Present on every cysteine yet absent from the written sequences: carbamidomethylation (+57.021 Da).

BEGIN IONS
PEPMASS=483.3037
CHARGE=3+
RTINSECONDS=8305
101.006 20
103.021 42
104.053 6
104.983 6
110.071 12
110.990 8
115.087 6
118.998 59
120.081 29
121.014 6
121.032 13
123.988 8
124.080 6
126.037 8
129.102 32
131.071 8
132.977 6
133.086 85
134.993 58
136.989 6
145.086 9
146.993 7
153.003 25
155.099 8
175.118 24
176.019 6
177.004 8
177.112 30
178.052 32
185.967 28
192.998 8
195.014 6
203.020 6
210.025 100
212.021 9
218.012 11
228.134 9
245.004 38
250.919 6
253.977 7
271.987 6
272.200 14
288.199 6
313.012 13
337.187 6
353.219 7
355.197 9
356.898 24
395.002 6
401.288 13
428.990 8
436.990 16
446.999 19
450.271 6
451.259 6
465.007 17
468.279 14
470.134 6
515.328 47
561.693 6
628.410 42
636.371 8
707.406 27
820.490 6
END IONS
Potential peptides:
- IPGVTPAAIINLLR	0.99
Chemical formula: C67H118N18O17; Matched intensity: 17%; Bonds covered: 8 of 13; Residues the ladder does not order: I1-T5, P6-A7
What each peak is: y1+ 175.118, y2+ 288.199, y3+ 401.288, b5-H2O+ 450.271, b5+ 468.279, y4+ 515.328, y5+ 628.410, b7+ 636.371, b8+ 707.406, b9+ 820.490

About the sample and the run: Organisms in this study: Homo sapiens and Mus musculus. The digesting enzyme was trypsin. Spectra from Q Exactive.